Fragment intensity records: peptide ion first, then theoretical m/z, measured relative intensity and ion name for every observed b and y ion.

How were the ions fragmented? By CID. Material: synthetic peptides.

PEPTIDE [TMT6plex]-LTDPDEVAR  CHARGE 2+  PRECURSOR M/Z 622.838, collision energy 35
m=343.254 h=50 [b1]
m=345.224 h=50 [y3]
m=444.302 h=30 [b2]
m=474.267 h=290 [y4]
m=559.329 h=999 [b3]
m=686.347 h=959 [y6]
m=771.409 h=180 [b5]
m=801.374 h=10 [y7]
m=900.451 h=70 [b6]
m=902.421 h=40 [y8]
m=999.520 h=30 [b7]
m=1070.557 h=30 [b8]

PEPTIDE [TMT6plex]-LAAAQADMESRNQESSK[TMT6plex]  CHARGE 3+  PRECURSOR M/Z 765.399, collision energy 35
m=343.254 h=178 [b1]
m=376.276 h=133 [y1]
m=414.291 h=178 [b2]
m=463.308 h=78 [y2]
m=485.328 h=178 [b3]
m=539.296 h=44 [y7^2]
m=550.340 h=355 [y3]
m=556.366 h=122 [b4]
m=582.812 h=966 [y8^2]
m=647.333 h=33 [y9^2]
m=679.382 h=100 [y4]
m=684.424 h=166 [b5]
m=687.356 h=144 [b11^2]
m=712.854 h=999 [y10^2]
m=744.377 h=588 [b12^2]
m=755.461 h=133 [b6]
m=770.367 h=33 [y11^2]
m=805.886 h=89 [y12^2]
m=807.441 h=122 [y5]
m=808.407 h=100 [b13^2]
m=869.915 h=89 [y13^2]
m=870.488 h=843 [b7]
m=872.928 h=111 [b14^2]
m=905.434 h=300 [y14^2]
m=916.444 h=67 [b15^2]
m=921.484 h=100 [y6]
m=940.952 h=366 [y15^2]
m=959.960 h=89 [b16^2]
m=976.471 h=721 [y16^2]
m=1001.529 h=78 [b8]
m=1130.571 h=289 [b9]
m=1164.617 h=11 [y8]
m=1217.603 h=22 [b10]
m=1373.704 h=44 [b11]
m=1424.700 h=22 [y10]
m=1539.727 h=11 [y11]

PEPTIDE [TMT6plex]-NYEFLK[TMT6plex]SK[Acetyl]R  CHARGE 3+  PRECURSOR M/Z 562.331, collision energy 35
m=175.119 h=150 [y1]
m=344.213 h=160 [b1]
m=345.224 h=60 [y2]
m=395.261 h=70 [y4^2]
m=432.257 h=110 [y3]
m=451.803 h=100 [y5^2]
m=507.276 h=140 [b2]
m=525.337 h=899 [y6^2]
m=589.858 h=110 [y7^2]
m=627.368 h=839 [b6^2]
m=636.319 h=679 [b3]
m=670.884 h=619 [b7^2]
m=671.390 h=589 [y8^2]
m=755.937 h=999 [b8^2]
m=783.387 h=220 [b4]
m=789.514 h=50 [y4]
m=896.472 h=80 [b5]
m=902.598 h=30 [y5]
m=1049.667 h=20 [y6]
m=1340.761 h=10 [b7]
m=1341.773 h=10 [y8]

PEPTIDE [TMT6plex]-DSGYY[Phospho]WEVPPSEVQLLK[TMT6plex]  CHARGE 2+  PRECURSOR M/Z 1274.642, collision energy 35
m=376.276 h=20 [y1]
m=489.360 h=30 [y2]
m=602.444 h=10 [y3]
m=652.314 h=20 [b4]
m=730.502 h=20 [y4]
m=829.571 h=30 [y5]
m=895.344 h=50 [b5]
m=958.613 h=20 [y6]
m=1045.646 h=40 [y7]
m=1081.423 h=60 [b6]
m=1142.698 h=50 [y8]
m=1210.466 h=290 [b7]
m=1239.751 h=999 [y9]
m=1309.534 h=639 [b8]
m=1338.819 h=80 [y10]
m=1406.587 h=20 [b9]
m=1467.862 h=20 [y11]
m=1653.941 h=30 [y12]
m=1818.782 h=10 [b13]

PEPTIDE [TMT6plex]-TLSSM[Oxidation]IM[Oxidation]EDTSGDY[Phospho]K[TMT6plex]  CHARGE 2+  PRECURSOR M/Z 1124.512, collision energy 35
m=331.218 h=40 [b1]
m=376.276 h=140 [y1]
m=444.302 h=100 [b2]
m=531.334 h=90 [b3]
m=612.255 h=30 [y8^2]
m=618.366 h=160 [b4]
m=619.305 h=859 [y2]
m=685.773 h=10 [y9^2]
m=734.332 h=90 [y3]
m=742.315 h=10 [y10^2]
m=765.401 h=110 [b5]
m=791.354 h=210 [y4]
m=815.833 h=30 [y11^2]
m=859.349 h=50 [y12^2]
m=878.485 h=330 [b6]
m=902.865 h=50 [y13^2]
m=959.407 h=140 [y14^2]
m=979.434 h=999 [y6]
m=1025.521 h=240 [b7]
m=1094.460 h=789 [y7]
m=1154.563 h=120 [b8]
m=1223.503 h=90 [y8]
m=1269.590 h=500 [b9]
m=1370.538 h=210 [y9]
m=1457.670 h=60 [b11]
m=1483.623 h=100 [y10]
m=1514.692 h=10 [b12]
m=1629.719 h=360 [b13]
m=1630.658 h=210 [y11]
m=1717.690 h=50 [y12]
m=1804.722 h=60 [y13]
m=1872.748 h=60 [b14]
m=1917.806 h=40 [y14]